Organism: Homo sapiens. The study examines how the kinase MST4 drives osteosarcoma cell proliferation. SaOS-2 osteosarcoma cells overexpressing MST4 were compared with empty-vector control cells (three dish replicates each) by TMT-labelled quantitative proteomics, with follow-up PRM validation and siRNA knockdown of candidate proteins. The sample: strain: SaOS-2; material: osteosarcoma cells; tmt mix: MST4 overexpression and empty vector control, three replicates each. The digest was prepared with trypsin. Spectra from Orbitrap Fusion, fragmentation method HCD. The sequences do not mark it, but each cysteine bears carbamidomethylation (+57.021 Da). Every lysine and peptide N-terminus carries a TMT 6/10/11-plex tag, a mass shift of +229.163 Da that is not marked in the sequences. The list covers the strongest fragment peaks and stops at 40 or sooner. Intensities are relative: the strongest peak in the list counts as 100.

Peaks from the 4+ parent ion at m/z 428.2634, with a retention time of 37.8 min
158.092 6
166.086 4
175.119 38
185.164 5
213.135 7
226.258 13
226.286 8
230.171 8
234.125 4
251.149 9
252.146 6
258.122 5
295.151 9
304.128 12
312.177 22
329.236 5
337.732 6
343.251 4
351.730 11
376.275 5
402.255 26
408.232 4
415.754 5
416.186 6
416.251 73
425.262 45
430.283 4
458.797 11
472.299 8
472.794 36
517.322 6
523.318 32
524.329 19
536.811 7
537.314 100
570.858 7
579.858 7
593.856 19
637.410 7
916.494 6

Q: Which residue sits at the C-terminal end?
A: Arginine [R].

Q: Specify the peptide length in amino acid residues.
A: A total of 10 residues.

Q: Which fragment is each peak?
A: 158.092 = y1-NH3, 175.119 = y1, 213.135 = y3++, 230.171 = intact tag, 251.149 = internal IH, 295.151 = y2-NH3, 312.177 = y2, 351.730 = b2++, 408.232 = y3-NH3, 416.251 = b3++, 425.262 = y3, 472.794 = b4++, 524.329 = y4, 537.314 = b5++, 593.856 = b6++, 637.410 = y5

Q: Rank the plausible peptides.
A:
* DKEIELVIHR (very high, 99%)